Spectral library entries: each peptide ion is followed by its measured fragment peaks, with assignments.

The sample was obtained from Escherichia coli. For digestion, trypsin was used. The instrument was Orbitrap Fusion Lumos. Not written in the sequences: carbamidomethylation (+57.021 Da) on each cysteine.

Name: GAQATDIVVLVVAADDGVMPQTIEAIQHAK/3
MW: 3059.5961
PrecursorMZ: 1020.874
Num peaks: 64
178.285 37
185.165 6 int(IV-CO)
199.144 9 int(VV)
200.103 9 int(AQ)
213.160 14 int(IV)
226.119 7 int(PQ)
257.124 29 b3
283.140 9
312.228 23 int(IVV)
327.166 6 int(PQT)
328.162 13 b4
328.186 7 int(DIV)
330.166 6 int(TDI)
355.209 12 y3
383.265 7 int(LVVA)
398.166 5
411.199 6 b5-H2O
411.297 14 int(VVLV)
427.255 11 int(DIVV)
429.211 6 b5
429.234 8 int(TDIV)
466.241 6 y4-NH3
483.268 17 y4
500.272 6
501.230 5
526.226 9 b6-H2O
528.302 9
529.226 8
540.339 9
544.237 6 b6
596.352 9 y5
599.341 5
618.341 19 y11^2
628.295 8
639.310 7 b7-H2O
639.408 8
640.330 5 int(PQTIEA)
641.387 6
657.321 9 b7
667.389 19 y6
683.861 8 y12^2
725.430 6
738.378 6 b8-H2O
740.456 6
756.388 11 b8
796.432 21 y7
840.443 5
855.458 8 b9
909.514 11 y8
968.541 7 b10
1010.562 18 y9
1018.532 6
1089.570 7
1218.660 6
1235.673 100 y11
1366.716 41 y12
1522.802 14 y14
1637.830 7 y15
1638.834 8 y15+i
1752.858 14 y16
1823.894 10 y17
1894.932 17 y18
1993.998 5 y19
1995.000 11 y19+i
Estimated confidence: 99%

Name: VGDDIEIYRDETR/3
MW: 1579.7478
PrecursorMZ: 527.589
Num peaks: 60
136.076 4 Y immonium
143.118 2
147.113 2
157.097 5 b2
166.123 2
171.113 2
175.119 4 y1
178.285 3
191.118 3
201.123 1
219.113 1
228.134 1
232.140 1
249.160 1
272.124 2 b3
276.167 13 y2
278.113 2
288.083 3 int(GDD)
296.694 1
305.700 1
344.711 2
373.172 2
379.217 1
387.151 1 b4
405.209 5 y3
443.274 3
476.746 5 y7^2
519.321 2
520.236 1 y4
541.267 8 y8^2
543.261 1
597.809 19 y9^2
599.260 3
610.391 2
655.323 16 y10^2
659.310 1 y5-NH3
696.277 1
701.833 1
702.332 1
712.435 1
712.836 26 y11^2
713.303 3
713.455 1
732.341 3 y12-H2O^2
741.346 100 y12^2
757.427 1
777.372 1
799.347 1
814.503 1
822.373 3 y6-NH3
826.387 2
885.539 3
935.458 2 y7-NH3
972.431 1
1034.478 1
1064.500 3 y8-NH3
1077.484 3
1149.505 1
1178.531 1
1206.526 5
Estimated confidence: 99%